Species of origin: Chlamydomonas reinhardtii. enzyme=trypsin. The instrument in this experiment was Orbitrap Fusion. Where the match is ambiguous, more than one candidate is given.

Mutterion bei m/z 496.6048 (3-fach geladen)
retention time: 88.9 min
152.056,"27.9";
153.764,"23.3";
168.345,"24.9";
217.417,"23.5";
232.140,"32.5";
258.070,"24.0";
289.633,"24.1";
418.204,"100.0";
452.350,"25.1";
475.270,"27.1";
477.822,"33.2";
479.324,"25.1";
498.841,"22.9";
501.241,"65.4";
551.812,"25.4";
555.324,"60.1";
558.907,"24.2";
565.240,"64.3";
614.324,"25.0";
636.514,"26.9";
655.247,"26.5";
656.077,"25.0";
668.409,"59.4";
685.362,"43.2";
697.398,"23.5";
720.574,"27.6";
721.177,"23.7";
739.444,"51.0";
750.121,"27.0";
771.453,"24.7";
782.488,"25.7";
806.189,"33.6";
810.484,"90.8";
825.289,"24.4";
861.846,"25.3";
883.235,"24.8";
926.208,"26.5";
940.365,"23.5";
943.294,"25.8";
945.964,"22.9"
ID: VRDALLAALM(ox)GEGR - 99%
Modified residues: oxidation on M10
Chemical formula: C62H110N20O20S
Theoretical neutral mass: 1486.7926 Da
Error: -0.0 ppm
Intensity explained: 47%
Bond coverage: 7 of 13
Species: Chlamydomonas reinhardtii
Neutral mass: 1486.793 Da
Order not fixed by the main ion series: V1-L5, G11-E12, G13-R14
Peak labels:
152.056,"27.9" (unassigned);
153.764,"23.3" (unassigned);
168.345,"24.9" (unassigned);
217.417,"23.5" (unassigned);
232.140,"32.5" (y(2));
258.070,"24.0" (unassigned);
289.633,"24.1" (unassigned);
418.204,"100.0" (y(4));
452.350,"25.1" (unassigned);
475.270,"27.1" (p-64^3+);
477.822,"33.2" (unassigned);
479.324,"25.1" (unassigned);
498.841,"22.9" (unassigned);
501.241,"65.4" (y(5)-64);
551.812,"25.4" (unassigned);
555.324,"60.1" (b(5));
558.907,"24.2" (unassigned);
565.240,"64.3" (y(5));
614.324,"25.0" (y(6)-64);
636.514,"26.9" (unassigned);
655.247,"26.5" (unassigned);
656.077,"25.0" (unassigned);
668.409,"59.4" (b(6));
685.362,"43.2" (y(7)-64);
697.398,"23.5" (unassigned);
720.574,"27.6" (unassigned);
721.177,"23.7" (unassigned);
739.444,"51.0" (b(7));
750.121,"27.0" (unassigned);
771.453,"24.7" (unassigned);
782.488,"25.7" (a(8));
806.189,"33.6" (unassigned);
810.484,"90.8" (b(8));
825.289,"24.4" (unassigned);
861.846,"25.3" (unassigned);
883.235,"24.8" (unassigned);
926.208,"26.5" (unassigned);
940.365,"23.5" (unassigned);
943.294,"25.8" (unassigned);
945.964,"22.9" (unassigned)